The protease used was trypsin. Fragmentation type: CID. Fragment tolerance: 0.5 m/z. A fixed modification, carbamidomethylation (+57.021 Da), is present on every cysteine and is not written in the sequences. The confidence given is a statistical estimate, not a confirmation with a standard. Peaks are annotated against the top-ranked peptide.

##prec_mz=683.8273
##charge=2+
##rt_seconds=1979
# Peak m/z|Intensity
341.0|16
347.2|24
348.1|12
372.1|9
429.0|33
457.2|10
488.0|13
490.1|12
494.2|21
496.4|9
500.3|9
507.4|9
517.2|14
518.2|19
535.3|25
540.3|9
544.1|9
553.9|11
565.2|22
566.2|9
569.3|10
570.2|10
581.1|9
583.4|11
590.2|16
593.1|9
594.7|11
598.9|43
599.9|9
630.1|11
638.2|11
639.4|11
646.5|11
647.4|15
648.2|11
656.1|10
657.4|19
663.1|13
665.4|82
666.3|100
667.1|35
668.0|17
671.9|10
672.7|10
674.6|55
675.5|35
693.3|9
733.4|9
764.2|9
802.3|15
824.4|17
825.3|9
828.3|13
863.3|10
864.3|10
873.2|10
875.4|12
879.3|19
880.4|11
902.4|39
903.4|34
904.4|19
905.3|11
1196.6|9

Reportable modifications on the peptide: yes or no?
No, there is none to report.

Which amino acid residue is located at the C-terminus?
Lysine, K.

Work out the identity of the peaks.
  494.2 y_4+
  565.2 y_5+ +A
  693.3 y_6+ +Q
  764.2 y_7+ +A
  879.3 y_8+ +D
  1196.6 y_11+ +STE
  598.9 y_11++
  488.0 b_5+
  802.3 b_8+ +DAQ
  347.2 y_3+ or y_6++
  674.6 precursor-H2O++
  566.2 y_5+ isotope
  880.4 y_8+ isotope

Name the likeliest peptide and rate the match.
AVSTEDAQAFAEK
Match confidence: near certain

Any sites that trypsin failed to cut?
No.

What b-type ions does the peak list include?
b5 and b8.

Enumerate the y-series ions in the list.
y4, y5, y6, y7, y8 and y11.